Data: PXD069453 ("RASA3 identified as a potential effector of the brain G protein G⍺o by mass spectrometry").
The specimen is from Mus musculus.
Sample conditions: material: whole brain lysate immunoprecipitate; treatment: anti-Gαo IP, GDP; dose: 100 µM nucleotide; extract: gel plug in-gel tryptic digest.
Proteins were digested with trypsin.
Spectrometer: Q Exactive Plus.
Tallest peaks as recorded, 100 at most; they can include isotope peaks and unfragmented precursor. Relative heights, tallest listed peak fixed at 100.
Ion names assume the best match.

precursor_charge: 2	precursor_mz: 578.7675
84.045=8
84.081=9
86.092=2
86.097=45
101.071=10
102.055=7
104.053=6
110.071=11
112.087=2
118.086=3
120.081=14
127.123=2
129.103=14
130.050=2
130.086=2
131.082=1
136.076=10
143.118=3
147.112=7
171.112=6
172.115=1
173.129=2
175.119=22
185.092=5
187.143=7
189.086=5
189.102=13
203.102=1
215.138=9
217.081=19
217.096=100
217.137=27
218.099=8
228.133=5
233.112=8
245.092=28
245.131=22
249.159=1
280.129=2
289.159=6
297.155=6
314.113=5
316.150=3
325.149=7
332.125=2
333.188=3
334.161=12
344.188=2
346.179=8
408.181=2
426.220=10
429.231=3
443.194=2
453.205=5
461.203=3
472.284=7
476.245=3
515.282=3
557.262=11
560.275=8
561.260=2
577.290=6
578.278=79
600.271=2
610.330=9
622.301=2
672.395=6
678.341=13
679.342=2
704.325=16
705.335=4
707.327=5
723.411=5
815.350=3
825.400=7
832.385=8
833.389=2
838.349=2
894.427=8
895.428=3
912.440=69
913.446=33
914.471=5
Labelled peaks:
y1	175.119
y2	289.159
y3	426.220
y4	557.262
y5	704.325
y6	832.385
b3	325.149
b4	453.205
b5	600.271
y6-NH3	815.350
y6-NH3 2+	408.181
a1	84.045
a3	297.155
immonium Q	101.071
immonium M	104.053
immonium H	110.071
immonium R-NH3	112.087
immonium F	120.081
y6 M+1	833.389
First choice: [Gln->pyro-Glu]-QNVQFMHNR
Confidence: 0.99
Modified residues: cyclisation to pyroglutamate on the N-terminus; Monoisotopic mass: 1155.5244 Da; Error: -3.4 ppm; Intensity explained: 18%; Cleavages seen: 6 of 8; Species: Mus musculus; Measured neutral mass: 1155.520 Da; Stretches of unproven order: Q1-V3